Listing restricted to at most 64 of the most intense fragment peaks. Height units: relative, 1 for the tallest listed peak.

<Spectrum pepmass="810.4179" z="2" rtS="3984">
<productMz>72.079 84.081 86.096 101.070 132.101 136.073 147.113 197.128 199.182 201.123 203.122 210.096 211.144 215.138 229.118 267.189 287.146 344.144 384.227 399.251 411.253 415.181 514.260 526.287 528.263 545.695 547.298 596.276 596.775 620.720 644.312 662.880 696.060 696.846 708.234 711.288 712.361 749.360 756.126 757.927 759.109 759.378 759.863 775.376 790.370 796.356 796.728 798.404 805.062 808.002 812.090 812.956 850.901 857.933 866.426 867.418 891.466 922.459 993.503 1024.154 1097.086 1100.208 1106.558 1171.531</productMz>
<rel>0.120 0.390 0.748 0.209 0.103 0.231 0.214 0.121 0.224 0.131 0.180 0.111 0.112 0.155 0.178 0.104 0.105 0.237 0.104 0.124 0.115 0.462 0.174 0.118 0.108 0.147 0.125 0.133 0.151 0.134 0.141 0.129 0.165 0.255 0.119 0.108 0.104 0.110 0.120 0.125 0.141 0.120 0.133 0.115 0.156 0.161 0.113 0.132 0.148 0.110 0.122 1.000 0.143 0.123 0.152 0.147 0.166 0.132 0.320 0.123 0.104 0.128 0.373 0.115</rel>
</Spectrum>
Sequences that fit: {"DIDAVIADYQDLIR": "very likely, 90%"}
Mods: none
Calculated monoisotopic mass: 1618.8203 Da
Precursor mass error: +0.6 ppm
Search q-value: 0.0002
Protein: Ancillary SecYEG translocon subunit/Cell division coordinator CpoB TPR domain-containing protein (MEALZ_1420, G4SX53)
Location: 213-226
Taxon: Methylotuvimicrobium alcaliphilum
Fragment ions: 72.079: imm. V; 86.096: imm. L/I; 101.070: imm. Q; 136.073: imm. Y; 201.123: a2+; 229.118: b2+; 344.144: b3+; 415.181: b4+; 922.459: y7+; 993.503: y8+

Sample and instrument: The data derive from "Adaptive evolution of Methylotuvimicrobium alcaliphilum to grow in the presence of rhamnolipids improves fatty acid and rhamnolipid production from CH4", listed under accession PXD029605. Biological source: Methylotuvimicrobium alcaliphilum 20Z. Sample details: material: cells; medium: Pi medium with methane. Protein digestion was performed with trypsin. The measurements were made on 6550 iFunnel Q-TOF LC/MS.